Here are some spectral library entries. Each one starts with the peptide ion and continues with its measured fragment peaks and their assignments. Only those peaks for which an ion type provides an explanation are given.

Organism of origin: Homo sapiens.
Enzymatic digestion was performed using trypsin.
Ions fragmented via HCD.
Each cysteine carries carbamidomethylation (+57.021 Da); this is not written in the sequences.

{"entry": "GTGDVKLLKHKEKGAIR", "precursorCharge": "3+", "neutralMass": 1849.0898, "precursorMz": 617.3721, "ions": {"102.056": [26, "imm. E"],"110.071": [68, "imm. H"],"131.082": [49, "a2"],"159.077": [44, "b2"],"175.119": [79, "y1"],"266.160": [13, "int KH"],"331.124": [29, "b4"],"401.251": [33, "y7(2+)"],"416.262": [31, "y4"],"430.192": [11, "b5"],"469.782": [100, "y8(2+)"],"516.305": [11, "b10-H2O(2+)"],"533.827": [13, "y9(2+)"],"544.358": [48, "y5"],"564.681": [11, "y15(3+)"],"589.354": [28, "b11(2+)"],"590.372": [81, "y10(2+)"],"598.359": [27, "y16(3+)"],"611.372": [44, "parent-H2O(3+)"],"646.911": [50, "y11(2+)"],"673.399": [64, "y6"],"710.961": [60, "y12(2+)"],"711.462": [60, "y12(2+) isotope"],"760.486": [32, "y13(2+)"],"784.454": [13, "b8"],"801.499": [44, "y7"],"846.518": [58, "y15(2+)"],"938.546": [14, "y8"],"1031.593": [11, "b10-H2O"]}}
Posterior probability: 0.99

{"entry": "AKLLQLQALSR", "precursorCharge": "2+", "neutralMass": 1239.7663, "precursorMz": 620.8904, "ions": {"175.119": [9, "y1"],"183.113": [7, "b2-NH3"],"199.181": [9, "int LL-CO"],"200.140": [49, "b2"],"227.175": [5, "int LL"],"242.150": [5, "int LQ"],"262.151": [10, "y2"],"295.213": [24, "b3-H2O"],"313.224": [28, "b3"],"355.233": [6, "int LLQ"],"355.271": [6, "int KLL"],"375.237": [6, "y3"],"398.313": [5, "a4"],"426.309": [13, "b4"],"446.274": [19, "y4"],"537.341": [5, "b5-NH3"],"554.367": [5, "b5"],"557.309": [5, "y5-NH3"],"574.332": [34, "y5"],"585.374": [18, "y10(2+)"],"612.382": [8, "parent-NH3(2+)"],"667.448": [6, "b6"],"670.396": [6, "y6-NH3"],"687.416": [59, "y6"],"798.449": [10, "y7-NH3"],"815.476": [100, "y7"],"911.527": [5, "y8-NH3"],"928.559": [99, "y8"],"1041.643": [95, "y9"]}}
Posterior probability: 0.99